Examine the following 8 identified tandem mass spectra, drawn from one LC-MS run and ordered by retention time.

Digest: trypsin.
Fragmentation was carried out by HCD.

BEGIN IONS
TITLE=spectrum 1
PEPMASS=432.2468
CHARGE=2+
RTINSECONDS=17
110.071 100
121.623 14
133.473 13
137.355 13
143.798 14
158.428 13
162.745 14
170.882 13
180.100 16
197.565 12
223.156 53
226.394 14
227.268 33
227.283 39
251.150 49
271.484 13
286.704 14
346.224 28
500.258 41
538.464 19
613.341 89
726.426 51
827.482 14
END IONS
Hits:
* HITVHTR 0.90
PTMs: none; Mass error: +2.0 ppm; Bonds covered: 2 of 6
Assigned peaks: immonium H = 110.071; a2 = 223.156; b2 = 251.150; y5 = 613.341; y6 = 726.426

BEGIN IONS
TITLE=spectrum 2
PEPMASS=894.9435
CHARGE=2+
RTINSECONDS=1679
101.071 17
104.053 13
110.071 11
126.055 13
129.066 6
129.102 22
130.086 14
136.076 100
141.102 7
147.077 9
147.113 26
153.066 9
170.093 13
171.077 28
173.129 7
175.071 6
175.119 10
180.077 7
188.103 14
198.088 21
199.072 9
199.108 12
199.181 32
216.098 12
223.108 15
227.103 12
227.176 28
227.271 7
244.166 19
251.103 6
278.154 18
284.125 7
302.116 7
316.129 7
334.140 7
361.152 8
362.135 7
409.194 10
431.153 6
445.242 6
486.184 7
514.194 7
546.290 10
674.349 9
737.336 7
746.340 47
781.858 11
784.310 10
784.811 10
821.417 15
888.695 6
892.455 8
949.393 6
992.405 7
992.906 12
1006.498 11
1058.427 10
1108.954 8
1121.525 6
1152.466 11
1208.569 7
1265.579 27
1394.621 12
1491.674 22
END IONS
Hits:
* IIAPEGSDNAFQTSNPK 0.99
PTMs: none; Mass error: +1.9 ppm; Bonds covered: 13 of 16
Assigned peaks: immonium Q = 101.071; y1-18 = 129.102; y1-17 = 130.086; y1 = 147.113; a2 = 199.181; b2 = 227.176; y2 = 244.166; int(PEG) = 284.125; y4 = 445.242; int(PEGSD) = 486.184; y5 = 546.290; y6 = 674.349; y14-18^2 = 737.336; y14^2 = 746.340; y15^2 = 781.858; y7 = 821.417; y8 = 892.455; y9 = 1006.498; y10 = 1121.525; y12 = 1265.579; y13 = 1394.621; y14 = 1491.674

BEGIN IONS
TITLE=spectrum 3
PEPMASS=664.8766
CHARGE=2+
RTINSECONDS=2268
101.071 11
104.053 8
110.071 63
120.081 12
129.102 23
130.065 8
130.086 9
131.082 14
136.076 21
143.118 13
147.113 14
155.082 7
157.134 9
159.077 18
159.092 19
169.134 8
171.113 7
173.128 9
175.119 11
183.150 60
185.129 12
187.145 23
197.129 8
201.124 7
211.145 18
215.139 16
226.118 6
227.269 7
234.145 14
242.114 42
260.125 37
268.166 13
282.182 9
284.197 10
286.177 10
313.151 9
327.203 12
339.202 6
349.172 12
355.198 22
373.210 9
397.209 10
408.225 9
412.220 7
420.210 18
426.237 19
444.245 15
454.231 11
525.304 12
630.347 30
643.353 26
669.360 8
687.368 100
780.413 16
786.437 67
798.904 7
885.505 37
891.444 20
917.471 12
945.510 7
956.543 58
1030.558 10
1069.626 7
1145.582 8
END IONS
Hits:
* SATIAVVGPLADSK 0.99
PTMs: none; Mass error: +2.9 ppm; Bonds covered: 11 of 13
Assigned peaks: y1-18 = 129.102; y1-17 = 130.086; a2 = 131.082; int(AV-28) = 143.118; y1 = 147.113; int(GP) = 155.082; int(IA-28) = 157.134; b2 = 159.077; int(AV) = 171.113; int(PL-28) = 183.150; int(IA) = 185.129; int(TI-28) = 187.145; int(TI-18) = 197.129; int(PL) = 211.145; int(TI) = 215.139; y2 = 234.145; b3-18 = 242.114; b3 = 260.125; int(GPL) = 268.166; int(PLA) = 282.182; int(IAV) = 284.197; int(ATI) = 286.177; int(AVVG) = 327.203; int(GPLA) = 339.202; y3 = 349.172; b4-18 = 355.198; b4 = 373.210; int(PLAD) = 397.209; y4 = 420.210; b5-18 = 426.237; b5 = 444.245; b6-18 = 525.304; y6 = 630.347; y7-18 = 669.360; y7 = 687.368; y8 = 786.437; y9 = 885.505; y10 = 956.543; y11 = 1069.626

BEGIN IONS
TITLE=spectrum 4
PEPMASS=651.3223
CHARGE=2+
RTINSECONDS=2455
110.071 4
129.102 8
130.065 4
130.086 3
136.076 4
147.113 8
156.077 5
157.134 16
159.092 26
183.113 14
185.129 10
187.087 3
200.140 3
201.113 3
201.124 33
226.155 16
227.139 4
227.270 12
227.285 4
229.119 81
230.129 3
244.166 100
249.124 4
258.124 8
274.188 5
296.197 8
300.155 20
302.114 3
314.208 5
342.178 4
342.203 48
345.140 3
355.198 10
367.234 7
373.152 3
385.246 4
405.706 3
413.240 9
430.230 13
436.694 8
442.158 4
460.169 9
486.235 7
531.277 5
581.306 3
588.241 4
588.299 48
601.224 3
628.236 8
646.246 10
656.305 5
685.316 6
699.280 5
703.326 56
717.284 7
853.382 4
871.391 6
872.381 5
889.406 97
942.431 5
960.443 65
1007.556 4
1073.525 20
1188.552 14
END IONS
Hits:
* LDLAWDGTGEPK 0.99
PTMs: none; Mass error: +0.1 ppm; Bonds covered: 10 of 11
Assigned peaks: y1-18 = 129.102; y1-17 = 130.086; y1 = 147.113; int(LA-28) = 157.134; immonium W = 159.092; int(LA) = 185.129; a2 = 201.124; y2-18 = 226.155; y2-17 = 227.139; b2 = 229.119; int(AW-28) = 230.129; y2 = 244.166; int(AW) = 258.124; int(DLA) = 300.155; int(WD) = 302.114; a3 = 314.208; b3 = 342.203; int(GTGE) = 345.140; y3-18 = 355.198; int(AWD) = 373.152; a4 = 385.246; b4 = 413.240; y4 = 430.230; y8-17^2 = 436.694; int(DLAW) = 486.235; y5 = 531.277; b5-18 = 581.306; y6 = 588.299; y7-18 = 685.316; y7 = 703.326; y8-18 = 871.391; y8-17 = 872.381; y8 = 889.406; y9-18 = 942.431; y9 = 960.443; y10 = 1073.525; y11 = 1188.552

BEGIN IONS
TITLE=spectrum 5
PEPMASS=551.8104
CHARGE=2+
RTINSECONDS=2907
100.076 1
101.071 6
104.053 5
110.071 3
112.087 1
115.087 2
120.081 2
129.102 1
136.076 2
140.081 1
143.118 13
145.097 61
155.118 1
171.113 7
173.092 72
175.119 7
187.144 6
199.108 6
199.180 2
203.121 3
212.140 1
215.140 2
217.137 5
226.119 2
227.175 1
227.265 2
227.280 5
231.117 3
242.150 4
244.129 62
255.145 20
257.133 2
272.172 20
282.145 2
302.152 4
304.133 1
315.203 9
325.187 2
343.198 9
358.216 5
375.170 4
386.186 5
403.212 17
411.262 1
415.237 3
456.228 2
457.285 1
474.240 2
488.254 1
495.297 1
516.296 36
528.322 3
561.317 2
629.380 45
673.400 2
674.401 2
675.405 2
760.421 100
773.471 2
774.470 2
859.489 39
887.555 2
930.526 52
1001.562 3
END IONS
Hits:
* TAAVMLLMPR 0.99
PTMs: none; Mass error: +2.2 ppm; Bonds covered: 9 of 9
Assigned peaks: immonium M = 104.053; immonium R-17 = 112.087; int(AV-28) = 143.118; a2 = 145.097; int(AV) = 171.113; b2 = 173.092; y1 = 175.119; int(LL-28) = 199.180; int(VM-28) = 203.121; b3-18 = 226.119; int(LL) = 227.175; int(VM) = 231.117; int(AAV) = 242.150; b3 = 244.129; y2-17 = 255.145; y2 = 272.172; int(AVM) = 302.152; a4 = 315.203; b4-18 = 325.187; b4 = 343.198; int(MLL) = 358.216; y3-17 = 386.186; y3 = 403.212; int(AVML) = 415.237; b5-18 = 456.228; int(VMLL) = 457.285; b5 = 474.240; y4 = 516.296; y5 = 629.380; y6 = 760.421; y7 = 859.489; y8 = 930.526; y9 = 1001.562

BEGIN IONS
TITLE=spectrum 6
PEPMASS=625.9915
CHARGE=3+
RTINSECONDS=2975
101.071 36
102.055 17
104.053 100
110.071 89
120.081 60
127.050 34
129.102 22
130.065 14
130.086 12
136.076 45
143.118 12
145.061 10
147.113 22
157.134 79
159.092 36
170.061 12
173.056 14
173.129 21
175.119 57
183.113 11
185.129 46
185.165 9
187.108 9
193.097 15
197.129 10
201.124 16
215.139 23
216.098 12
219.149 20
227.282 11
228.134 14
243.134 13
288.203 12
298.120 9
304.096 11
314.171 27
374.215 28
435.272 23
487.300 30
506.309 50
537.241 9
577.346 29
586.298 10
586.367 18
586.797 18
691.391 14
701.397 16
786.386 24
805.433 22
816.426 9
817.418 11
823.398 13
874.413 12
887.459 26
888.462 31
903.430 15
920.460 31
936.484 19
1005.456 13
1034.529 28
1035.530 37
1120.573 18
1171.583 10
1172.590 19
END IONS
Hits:
* ALEINSQSLDNNAAFIR 0.99
PTMs: none; Mass error: +2.1 ppm; Bonds covered: 11 of 16
Assigned peaks: immonium Q = 101.071; immonium E = 102.055; immonium F = 120.081; a2 = 157.134; y1 = 175.119; b2 = 185.129; y2 = 288.203; b3 = 314.171; y3 = 435.272; y4 = 506.309; y5 = 577.346; y6 = 691.391; y7 = 805.433; y8-17 = 903.430; y8 = 920.460; y10 = 1120.573
Another precursor seems to contribute: GDMGDVQHFADDVIAQR, charge 3, m/z 625.29; its peaks: b2 = 173.056; b3 = 304.096; y3 = 374.215; y4 = 487.300; y5 = 586.367; y6 = 701.397; y7 = 816.426; y8 = 887.459; y9 = 1034.529; y10 = 1171.583

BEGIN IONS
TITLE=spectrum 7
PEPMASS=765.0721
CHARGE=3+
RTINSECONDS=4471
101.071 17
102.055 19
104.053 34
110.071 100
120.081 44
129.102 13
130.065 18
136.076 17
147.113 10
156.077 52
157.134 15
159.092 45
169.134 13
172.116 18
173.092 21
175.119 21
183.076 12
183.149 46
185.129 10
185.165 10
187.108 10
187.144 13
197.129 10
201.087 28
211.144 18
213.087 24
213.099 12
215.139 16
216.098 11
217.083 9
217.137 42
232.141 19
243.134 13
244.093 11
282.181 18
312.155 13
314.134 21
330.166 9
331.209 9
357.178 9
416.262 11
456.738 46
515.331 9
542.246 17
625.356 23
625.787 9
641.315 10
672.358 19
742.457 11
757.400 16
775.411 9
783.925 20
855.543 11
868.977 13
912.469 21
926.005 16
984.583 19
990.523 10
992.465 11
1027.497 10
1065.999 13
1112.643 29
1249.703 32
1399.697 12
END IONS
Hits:
* EALENGISMVHQELNLVLQR 0.99
PTMs: none; Mass error: +2.1 ppm; Bonds covered: 13 of 19
Assigned peaks: immonium Q = 101.071; a1 = 102.055; immonium M = 104.053; immonium H = 110.071; a2 = 173.092; y1 = 175.119; b2-18 = 183.076; b2 = 201.087; int(LEN) = 357.178; y3 = 416.262; y4 = 515.331; y10^2 = 625.356; y6 = 742.457; y13-17^2 = 775.411; y13^2 = 783.925; y7 = 855.543; y15^2 = 868.977; y16^2 = 926.005; y8 = 984.583; y17^2 = 990.523; y9 = 1112.643; y10 = 1249.703

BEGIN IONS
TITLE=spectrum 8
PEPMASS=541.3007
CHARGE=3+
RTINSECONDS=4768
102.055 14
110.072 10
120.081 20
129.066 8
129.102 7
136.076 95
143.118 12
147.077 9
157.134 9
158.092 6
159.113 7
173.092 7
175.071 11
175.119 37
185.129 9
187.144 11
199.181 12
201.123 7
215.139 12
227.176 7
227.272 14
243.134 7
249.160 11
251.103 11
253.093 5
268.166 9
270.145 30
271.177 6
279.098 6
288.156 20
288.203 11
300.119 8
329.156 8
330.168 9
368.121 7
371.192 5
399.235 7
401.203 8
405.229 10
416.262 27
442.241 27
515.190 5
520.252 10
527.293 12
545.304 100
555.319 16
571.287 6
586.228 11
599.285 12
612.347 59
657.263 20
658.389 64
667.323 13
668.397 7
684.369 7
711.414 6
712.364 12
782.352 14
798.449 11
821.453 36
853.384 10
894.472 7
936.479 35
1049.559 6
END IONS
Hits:
* SSLLATLDYLEQLR 0.99
PTMs: none; Mass error: +4.9 ppm; Bonds covered: 10 of 13
Assigned peaks: immonium E = 102.055; immonium Y = 136.076; a2 = 147.077; int(LA-28) = 157.134; y1-17 = 158.092; int(AT) = 173.092; b2 = 175.071; y1 = 175.119; int(LA) = 185.129; int(TL-28) = 187.144; int(LL-28) = 199.181; int(SL) = 201.123; int(TL) = 215.139; int(LL) = 227.176; int(LE) = 243.134; int(DY-28) = 251.103; b3-18 = 270.145; y2-17 = 271.177; int(DY) = 279.098; b3 = 288.156; y2 = 288.203; int(TLD) = 330.168; int(LEQ) = 371.192; y3-17 = 399.235; int(ATLD) = 401.203; y3 = 416.262; y4-18 = 527.293; y4 = 545.304; b6-18 = 555.319; y5 = 658.389; b7-18 = 668.397; y6 = 821.453; y7 = 936.479; y8 = 1049.559